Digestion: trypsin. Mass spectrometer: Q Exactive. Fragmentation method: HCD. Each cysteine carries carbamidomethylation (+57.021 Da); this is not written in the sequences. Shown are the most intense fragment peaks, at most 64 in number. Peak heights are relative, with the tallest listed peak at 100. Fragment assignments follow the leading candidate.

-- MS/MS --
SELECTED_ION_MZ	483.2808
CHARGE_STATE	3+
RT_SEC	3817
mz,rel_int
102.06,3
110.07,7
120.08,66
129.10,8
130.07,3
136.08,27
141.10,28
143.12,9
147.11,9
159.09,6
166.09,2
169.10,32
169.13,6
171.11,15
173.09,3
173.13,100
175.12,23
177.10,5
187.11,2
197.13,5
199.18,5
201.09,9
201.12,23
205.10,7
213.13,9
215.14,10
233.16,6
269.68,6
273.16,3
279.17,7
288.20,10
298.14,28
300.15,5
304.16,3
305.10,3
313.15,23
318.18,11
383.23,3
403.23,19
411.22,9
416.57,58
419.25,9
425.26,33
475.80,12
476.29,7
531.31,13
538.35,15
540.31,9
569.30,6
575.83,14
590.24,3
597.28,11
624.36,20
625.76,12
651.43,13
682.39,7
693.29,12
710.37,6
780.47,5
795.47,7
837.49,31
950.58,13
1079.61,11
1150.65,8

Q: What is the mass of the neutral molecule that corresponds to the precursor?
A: The m/z less the proton mass (1.00728), all multiplied by 3, is 1446.821 Da.

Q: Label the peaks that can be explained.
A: 175.12 -> y1 +R | 288.20 -> y2 +L | 425.26 -> y3 +H | 213.13 -> y3++ | 538.35 -> y4 +I | 269.68 -> y4++ | 651.43 -> y5 +L | 780.47 -> y6 +E | 837.49 -> y7 +G | 419.25 -> y7++ | 950.58 -> y8 +L | 475.80 -> y8++ | 1079.61 -> y9 +E | 540.31 -> y9++ | 1150.65 -> y10 +A | 575.83 -> y10++ | 624.36 -> y11++ +P | 416.57 -> y11+++ | 201.12 -> b2 +SL | 531.31 -> y9-H2O++ | 173.13 -> a2 | 141.10 -> internal PA-CO | 143.12 -> internal LG-CO | 169.10 -> internal PA | 171.11 -> internal LG | 173.09 -> internal AE-CO | 201.09 -> internal AE | 298.14 -> internal PAE | 300.15 -> internal ELG | 411.22 -> internal LPAE | 597.28 -> internal PAELGE | 102.06 -> imm. E | 110.07 -> imm. H

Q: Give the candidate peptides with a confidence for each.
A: SLPAELGELIHLR 0.99